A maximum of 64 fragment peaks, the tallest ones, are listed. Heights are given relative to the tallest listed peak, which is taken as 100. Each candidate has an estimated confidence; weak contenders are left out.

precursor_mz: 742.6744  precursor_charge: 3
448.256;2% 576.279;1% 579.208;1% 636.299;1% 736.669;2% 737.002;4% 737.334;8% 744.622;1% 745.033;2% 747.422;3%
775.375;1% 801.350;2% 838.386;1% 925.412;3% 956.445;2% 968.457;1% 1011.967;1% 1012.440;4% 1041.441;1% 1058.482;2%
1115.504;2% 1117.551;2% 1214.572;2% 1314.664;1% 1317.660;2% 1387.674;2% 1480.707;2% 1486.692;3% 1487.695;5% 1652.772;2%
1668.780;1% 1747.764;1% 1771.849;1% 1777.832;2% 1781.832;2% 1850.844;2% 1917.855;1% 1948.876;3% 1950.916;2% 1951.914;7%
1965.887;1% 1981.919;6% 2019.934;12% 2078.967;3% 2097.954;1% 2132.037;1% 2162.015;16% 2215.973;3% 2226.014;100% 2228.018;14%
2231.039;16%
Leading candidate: M(ox)PAEENLKEGVSSTC(cam)EPFGK (0.99)
Formula: C93H148N24O35S2; Calculated mass: 2224.9980 Da; Mass error: +1.5 ppm; Matched intensity: 54%; Backbone bonds with an ion: 11 of 19; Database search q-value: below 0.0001; Protein match: Synaptosomal-associated protein 47 (Snap47, Q8R570); Neutral mass: 2225.001 Da; Stretches of unproven order: A3-E4, E5-L7, K8-E9, C15-E16, P17-K20
Peak identities: {"448.256": "y4", "737.334": "y6", "838.386": "y7", "925.412": "y8", "1012.440": "y9", "1781.832": "y16", "1981.919": "y18", "2078.967": "y19", "801.350": "b7", "1058.482": "b9", "1115.504": "b10", "1214.572": "b11", "736.669": "parent-H2O 3+", "737.002": "parent-NH3 3+", "2226.014": "parent"}

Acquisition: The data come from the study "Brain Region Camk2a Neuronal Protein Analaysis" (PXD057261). Organism of origin: Mus musculus. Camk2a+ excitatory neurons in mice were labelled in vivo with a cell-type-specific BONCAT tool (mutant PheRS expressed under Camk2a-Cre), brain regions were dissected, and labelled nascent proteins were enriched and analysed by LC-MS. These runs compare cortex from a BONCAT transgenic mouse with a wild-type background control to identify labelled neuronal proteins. Brain tissue sonicated in urea/SDS lysis buffer, lipid and nucleic acid removal, pre-clearing, enrichment of azide-labelled proteins on DBCO agarose beads, digestion, desalting; nanoElute C18 25 cm, 32 min gradient, timsTOF Pro DDA-PASEF. Conditions of this sample: extract: BONCAT-labelled protein enrichment (DBCO beads). Digested with trypsin. Measured on timsTOF Pro.